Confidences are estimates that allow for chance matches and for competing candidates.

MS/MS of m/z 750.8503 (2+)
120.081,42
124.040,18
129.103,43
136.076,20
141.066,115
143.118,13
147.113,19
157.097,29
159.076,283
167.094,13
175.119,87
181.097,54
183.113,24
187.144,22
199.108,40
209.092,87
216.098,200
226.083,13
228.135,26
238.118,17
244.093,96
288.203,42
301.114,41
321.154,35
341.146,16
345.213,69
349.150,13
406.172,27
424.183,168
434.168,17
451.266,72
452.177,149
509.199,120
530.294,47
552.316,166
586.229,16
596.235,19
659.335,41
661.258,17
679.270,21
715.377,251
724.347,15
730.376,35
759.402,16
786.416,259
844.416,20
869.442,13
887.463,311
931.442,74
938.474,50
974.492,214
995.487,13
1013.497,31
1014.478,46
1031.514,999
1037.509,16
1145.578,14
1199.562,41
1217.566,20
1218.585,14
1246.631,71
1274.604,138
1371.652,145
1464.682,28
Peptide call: EPGE(+57.02)GSTAYTYIR, 75% / other, 25%
Annotated peaks:
mz,ion
136.076,immonium Y
175.119,y1
199.108,a2
209.092,b2-H2O
216.098,internal-GE(+57.02)-CO
226.083,internal-GE(+57.02)-H2O
244.093,internal-GE(+57.02)
288.203,y2
301.114,internal-GE(+57.02)G
341.146,internal-PGE(+57.02)
451.266,y3
452.177,b4-H2O
509.199,b5-H2O
552.316,y4
596.235,b6-H2O
715.377,y5
786.416,y6
887.463,y7
974.492,y8
1013.497,y9-H2O
1031.514,y9
1199.562,y10-H2O
1274.604,y11
1371.652,y12

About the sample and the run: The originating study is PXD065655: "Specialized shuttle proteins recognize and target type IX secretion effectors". Sample species: Flavobacterium johnsoniae. Conditions of this sample: strain: CJ1827 (streptomycin-resistant derivative of ATCC 17061); material: cell lysate; medium: Casitone Yeast Extract (CYE); extract: anti-GFP co-immunoprecipitation after DSSO cross-linking. The sample was digested using trypsin. The peptides were measured on Q Exactive Plus. Fragment m/z values are singly charged equivalents where a charge could be assigned, and as recorded otherwise.